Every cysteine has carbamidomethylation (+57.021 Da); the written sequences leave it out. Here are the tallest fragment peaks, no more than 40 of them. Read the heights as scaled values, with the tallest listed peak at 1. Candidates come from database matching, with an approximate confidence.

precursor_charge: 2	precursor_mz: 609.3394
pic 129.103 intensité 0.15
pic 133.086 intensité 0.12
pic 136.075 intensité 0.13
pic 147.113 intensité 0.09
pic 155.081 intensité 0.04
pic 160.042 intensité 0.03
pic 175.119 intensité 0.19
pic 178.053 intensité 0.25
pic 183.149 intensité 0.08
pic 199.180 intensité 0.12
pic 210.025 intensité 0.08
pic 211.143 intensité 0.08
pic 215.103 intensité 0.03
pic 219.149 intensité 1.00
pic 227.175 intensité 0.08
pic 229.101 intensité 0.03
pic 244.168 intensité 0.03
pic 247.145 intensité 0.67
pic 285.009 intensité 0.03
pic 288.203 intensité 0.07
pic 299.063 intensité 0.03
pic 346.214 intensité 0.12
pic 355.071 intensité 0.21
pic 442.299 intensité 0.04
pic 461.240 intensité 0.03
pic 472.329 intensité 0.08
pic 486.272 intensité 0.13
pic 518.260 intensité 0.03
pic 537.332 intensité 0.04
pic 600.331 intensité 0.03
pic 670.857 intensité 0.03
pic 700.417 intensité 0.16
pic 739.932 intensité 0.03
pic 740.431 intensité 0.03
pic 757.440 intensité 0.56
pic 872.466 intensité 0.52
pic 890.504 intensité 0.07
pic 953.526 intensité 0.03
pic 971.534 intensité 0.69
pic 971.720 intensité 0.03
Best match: FVVDGPMAIIR - firm, 99%
PTMs: none; Bond coverage: 7 of 10; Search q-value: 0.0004; Measured neutral mass: 1216.664 Da; Residues whose order the peaks leave open: F1-V2, P6-M7, A8-I9
Matched peaks: 175.119 [y1], 288.203 [y2], 472.329 [y4], 700.417 [y6], 757.440 [y7], 872.466 [y8], 971.534 [y9], 486.272 [y9++], 247.145 [b2], 346.214 [b3], 461.240 [b4], 518.260 [b5], 953.526 [y9-H2O], 219.149 [a2], 600.331 [precursor-H2O++], 155.081 [int GP], 199.180 [int II-CO], 215.103 [int VD], 227.175 [int II], 229.101 [int PM]

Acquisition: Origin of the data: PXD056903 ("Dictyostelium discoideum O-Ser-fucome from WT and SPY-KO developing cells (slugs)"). The sample was obtained from Dictyostelium discoideum. Sample details: strain: AX3; genotype: wild type; treatment: immunoprecipitation with anti-O-Ser-fucose antibody; extract: anti-FOS immunoprecipitate. Peptides were produced with trypsin as the protease. For these measurements the instrument was Q Exactive Plus and fragmentation was done by HCD.